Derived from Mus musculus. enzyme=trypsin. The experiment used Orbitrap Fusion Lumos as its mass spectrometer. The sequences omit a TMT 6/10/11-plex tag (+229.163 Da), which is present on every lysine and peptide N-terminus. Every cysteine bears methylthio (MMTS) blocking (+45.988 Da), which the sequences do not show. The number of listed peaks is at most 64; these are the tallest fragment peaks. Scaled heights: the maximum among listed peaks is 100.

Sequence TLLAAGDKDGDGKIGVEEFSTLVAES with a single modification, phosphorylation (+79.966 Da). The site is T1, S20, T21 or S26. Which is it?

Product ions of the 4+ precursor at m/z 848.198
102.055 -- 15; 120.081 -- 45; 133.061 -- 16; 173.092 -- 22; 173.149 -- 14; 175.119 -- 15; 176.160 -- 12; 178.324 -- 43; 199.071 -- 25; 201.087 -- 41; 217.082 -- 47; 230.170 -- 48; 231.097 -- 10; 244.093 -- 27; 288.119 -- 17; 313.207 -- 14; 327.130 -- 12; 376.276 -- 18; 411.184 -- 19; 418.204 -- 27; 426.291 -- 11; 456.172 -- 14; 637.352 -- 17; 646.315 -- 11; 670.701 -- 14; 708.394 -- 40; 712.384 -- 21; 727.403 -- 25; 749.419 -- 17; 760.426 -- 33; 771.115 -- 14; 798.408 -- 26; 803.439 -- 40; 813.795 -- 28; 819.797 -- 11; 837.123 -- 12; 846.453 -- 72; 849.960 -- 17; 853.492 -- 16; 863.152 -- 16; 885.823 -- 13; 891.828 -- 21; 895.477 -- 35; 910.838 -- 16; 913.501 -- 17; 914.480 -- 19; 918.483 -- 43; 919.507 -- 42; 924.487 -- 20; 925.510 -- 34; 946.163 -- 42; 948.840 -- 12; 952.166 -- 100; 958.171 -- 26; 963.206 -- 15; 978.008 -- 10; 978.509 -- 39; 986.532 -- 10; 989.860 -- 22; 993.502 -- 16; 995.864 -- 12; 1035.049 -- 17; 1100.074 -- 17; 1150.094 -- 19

The peptide is T(ph)LLAAGDKDGDGKIGVEEFSTLVAES, with the modification on T1. The evidence from b17 3+ at 803.439, b18 3+ at 846.453 and y23 3+ at 918.483 fits T1 and not S20. T1 accounts for b17 3+ at 803.439, b18 3+ at 846.453 and y23 3+ at 918.483, which T21 cannot do. The assignment to T1 agrees with b17 3+ at 803.439, b18 3+ at 846.453 and y23 3+ at 918.483, while the assignment to S26 does not.

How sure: near certain
Peak identities:
m/z 102.055: immonium E
m/z 120.081: immonium F
m/z 217.082: y2-H2O
m/z 230.170: cleaved tag
m/z 244.093: int. AGD
m/z 288.119: y3-H2O
m/z 411.184: b1
m/z 426.291: b2-H3PO4
m/z 637.352: b3
m/z 670.701: b13 3+
m/z 708.394: b4
m/z 712.384: b9 2+
m/z 727.403: b15 3+
m/z 749.419: b11-H3PO4 2+
m/z 760.426: b16 3+
m/z 798.408: b11 2+
m/z 803.439: b17 3+
m/z 846.453: b18 3+
m/z 853.492: b7-H3PO4
m/z 895.477: b19 3+
m/z 918.483: y23 3+
m/z 924.487: b20 3+
m/z 958.171: b21 3+
m/z 995.864: b22 3+